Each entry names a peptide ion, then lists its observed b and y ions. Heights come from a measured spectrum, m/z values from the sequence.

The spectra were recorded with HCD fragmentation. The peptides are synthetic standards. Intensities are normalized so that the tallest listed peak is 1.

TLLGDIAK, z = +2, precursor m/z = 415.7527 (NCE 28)
picco 147.1128 int. 0.02 y1
picco 215.1390 int. 0.30 b2
picco 308.6869 int. 0.01 y6²⁺
picco 365.2289 int. 0.02 y7²⁺
picco 503.2824 int. 0.01 y5
picco 616.3665 int. 1.00 y6
picco 729.4505 int. 0.05 y7

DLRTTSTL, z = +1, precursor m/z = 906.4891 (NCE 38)
picco 229.1183 int. 0.28 b2
picco 233.1496 int. 0.09 y2
picco 385.2194 int. 0.23 b3
picco 486.2671 int. 0.07 b4
picco 674.3468 int. 0.05 b6
picco 678.3781 int. 0.47 y6
picco 775.3945 int. 0.10 b7
picco 791.4622 int. 1.00 y7

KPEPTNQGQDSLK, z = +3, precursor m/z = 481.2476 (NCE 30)
picco 147.1128 int. 0.43 y1
picco 226.1550 int. 0.33 b2
picco 334.1741 int. 0.15 b6²⁺
picco 347.2289 int. 0.27 y3
picco 355.1976 int. 0.47 b3
picco 398.2034 int. 0.12 b7²⁺
picco 452.2504 int. 0.13 b4
picco 462.2558 int. 0.59 y4
picco 553.2980 int. 0.36 b5
picco 590.3144 int. 0.23 y5
picco 647.3359 int. 1.00 y6
picco 667.3409 int. 0.40 b6
picco 775.3945 int. 0.15 y7

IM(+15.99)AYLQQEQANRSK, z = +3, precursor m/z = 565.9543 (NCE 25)
picco 147.1128 int. 0.01 y1
picco 234.1448 int. 0.01 y2
picco 261.1267 int. 0.13 b2
picco 288.1666 int. 0.01 y5²⁺
picco 332.1638 int. 0.04 b3
picco 352.1959 int. 0.01 y6²⁺
picco 390.2459 int. 0.01 y3
picco 416.7172 int. 0.01 y7²⁺
picco 480.7465 int. 0.02 y8²⁺
picco 495.2272 int. 0.02 b4
picco 504.2889 int. 0.02 y4
picco 544.7758 int. 0.04 y9²⁺
picco 575.3260 int. 0.04 y5
picco 601.3178 int. 0.10 y10²⁺
picco 608.3112 int. 0.02 b5
picco 682.8495 int. 0.17 y11²⁺
picco 703.3846 int. 0.05 y6
picco 718.3680 int. 1.00 y12²⁺
picco 736.3698 int. 0.01 b6
picco 775.3750 int. 0.01 b13²⁺
picco 791.8857 int. 0.34 y13²⁺
picco 832.4272 int. 0.03 y7
picco 864.4284 int. 0.01 b7
picco 960.4857 int. 0.02 y8
picco 993.4710 int. 0.01 b8
picco 1088.5443 int. 0.01 y9
picco 1201.6284 int. 0.01 y10

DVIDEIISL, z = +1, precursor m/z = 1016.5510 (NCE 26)
picco 215.1026 int. 0.08 b2
picco 219.1339 int. 0.02 y2
picco 328.1867 int. 0.14 b3
picco 332.2180 int. 0.01 y3
picco 443.2137 int. 0.13 b4
picco 445.3021 int. 0.01 y4
picco 572.2562 int. 1.00 b5
picco 574.3447 int. 0.01 y5
picco 685.3403 int. 0.71 b6
picco 689.3716 int. 0.01 y6
picco 798.4244 int. 0.13 b7
picco 802.4557 int. 0.01 y7
picco 885.4564 int. 0.12 b8

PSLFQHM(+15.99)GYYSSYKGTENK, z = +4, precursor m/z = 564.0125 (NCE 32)
picco 147.1128 int. 0.24 y1
picco 185.0921 int. 0.29 b2
picco 261.1557 int. 0.34 y2
picco 298.1761 int. 0.09 b3
picco 338.6848 int. 0.05 y6²⁺
picco 355.6847 int. 0.22 b6²⁺
picco 429.2024 int. 0.08 b7²⁺
picco 445.2445 int. 0.07 b4
picco 463.7325 int. 0.05 y8²⁺
picco 491.2460 int. 0.06 y4
picco 507.2485 int. 0.15 y9²⁺
picco 539.2448 int. 0.12 b9²⁺
picco 548.2675 int. 1.00 y5
picco 560.9156 int. 0.10 y14³⁺
picco 573.3031 int. 0.12 b5
picco 588.7802 int. 0.13 y10²⁺
picco 620.7764 int. 0.06 b10²⁺
picco 652.6246 int. 0.18 y16³⁺
picco 670.3119 int. 0.04 y11²⁺
picco 676.3624 int. 0.21 y6
picco 690.3193 int. 0.18 y17³⁺
picco 698.8226 int. 0.28 y12²⁺
picco 710.3621 int. 0.09 b6
picco 719.3300 int. 0.36 y18³⁺
picco 772.3403 int. 0.18 y13²⁺
picco 839.4258 int. 0.09 y7
picco 840.8698 int. 0.09 y14²⁺
picco 926.4578 int. 0.12 y8
picco 978.4332 int. 0.07 y16²⁺
picco 1013.4898 int. 0.20 y9
picco 1176.5531 int. 0.10 y10

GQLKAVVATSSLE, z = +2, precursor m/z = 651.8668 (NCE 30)
picco 148.0604 int. 0.62 y1
picco 186.0873 int. 0.27 b2
picco 261.1445 int. 1.00 y2
picco 299.1714 int. 0.17 b3
picco 348.1765 int. 0.15 y3
picco 348.7238 int. 0.05 b7²⁺
picco 384.2423 int. 0.32 b8²⁺
picco 427.2664 int. 0.06 b4
picco 434.7662 int. 0.74 b9²⁺
picco 435.2086 int. 0.14 y4
picco 498.3035 int. 0.15 b5
picco 536.2562 int. 0.11 y5
picco 578.3402 int. 0.03 b12²⁺
picco 597.3719 int. 0.39 b6
picco 607.2933 int. 0.11 y6
picco 696.4403 int. 0.64 b7
picco 706.3618 int. 0.06 y7
picco 767.4774 int. 0.80 b8
picco 868.5251 int. 0.26 b9
picco 955.5571 int. 0.14 b10
picco 1004.5623 int. 0.03 y10
picco 1042.5891 int. 0.32 b11
picco 1155.6732 int. 0.04 b12

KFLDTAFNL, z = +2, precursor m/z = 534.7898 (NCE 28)
picco 132.1019 int. 0.27 y1
picco 246.1448 int. 0.33 y2
picco 276.1707 int. 0.04 b2
picco 303.1683 int. 0.01 b5²⁺
picco 338.6869 int. 0.02 b6²⁺
picco 389.2547 int. 0.12 b3
picco 393.2133 int. 0.05 y3
picco 412.2211 int. 0.02 b7²⁺
picco 464.2504 int. 0.01 y4
picco 469.2425 int. 0.02 b8²⁺
picco 504.2816 int. 0.13 b4
picco 565.2980 int. 0.01 y5
picco 605.3293 int. 0.13 b5
picco 676.3665 int. 1.00 b6
picco 680.3250 int. 0.01 y6
picco 793.4091 int. 0.01 y7
picco 823.4349 int. 0.56 b7
picco 937.4778 int. 0.32 b8